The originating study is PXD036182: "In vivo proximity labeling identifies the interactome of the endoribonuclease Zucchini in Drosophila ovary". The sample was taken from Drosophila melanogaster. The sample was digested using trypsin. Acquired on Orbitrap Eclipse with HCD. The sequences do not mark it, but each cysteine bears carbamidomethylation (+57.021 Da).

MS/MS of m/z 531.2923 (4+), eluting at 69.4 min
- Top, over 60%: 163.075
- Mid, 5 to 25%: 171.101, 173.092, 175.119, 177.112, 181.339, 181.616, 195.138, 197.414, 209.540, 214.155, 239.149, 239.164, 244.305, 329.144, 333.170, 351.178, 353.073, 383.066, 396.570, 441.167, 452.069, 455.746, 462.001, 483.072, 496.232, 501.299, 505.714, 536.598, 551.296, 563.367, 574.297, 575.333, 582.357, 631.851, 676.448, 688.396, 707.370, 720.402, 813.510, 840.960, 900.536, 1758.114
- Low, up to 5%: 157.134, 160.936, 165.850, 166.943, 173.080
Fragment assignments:
- y_1, 175.12
- y_4, 563.37
- y_5, 676.45
- y_6, 813.51
- y_7, 900.54
- y_8++, 501.30
- y_10++, 631.85
- y_11++, 688.40
- y_14++, 840.96
- b_3, 329.14
- a_2, 173.09
Candidates, best first:
1. AEQIFSALNFTSHIFKLR (confidence 99%)
Modified residues: none; Monoisotopic mass: 2121.1371 Da; Matched intensity: 24%; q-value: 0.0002; Species: Drosophila melanogaster; Residues whose order the peaks leave open: A1-Q3, F5-A7, N9-F10, F15-L17